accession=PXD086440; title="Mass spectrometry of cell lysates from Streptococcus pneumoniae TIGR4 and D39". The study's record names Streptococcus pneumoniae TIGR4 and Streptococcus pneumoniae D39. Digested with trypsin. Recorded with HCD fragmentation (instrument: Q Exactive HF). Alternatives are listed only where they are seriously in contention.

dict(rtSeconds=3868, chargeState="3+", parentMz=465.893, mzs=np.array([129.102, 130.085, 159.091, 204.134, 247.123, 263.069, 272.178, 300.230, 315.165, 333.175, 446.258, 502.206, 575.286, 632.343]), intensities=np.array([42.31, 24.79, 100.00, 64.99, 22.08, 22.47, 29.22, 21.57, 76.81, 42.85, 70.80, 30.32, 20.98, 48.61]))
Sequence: EKDM(ox)MLWLEGK (0.70); else EKDMM(ox)LWLEGK (0.15)
The site of the modification is ambiguous.
Fragment matches (best match): 129.102: y1-H2O; 130.085: y1-NH3; 159.091: immonium W; 204.134: y2; 263.069: int DM(ox); 315.165: y3-H2O; 333.175: y3; 446.258: y4; 502.206: b4-H2O; 632.343: y5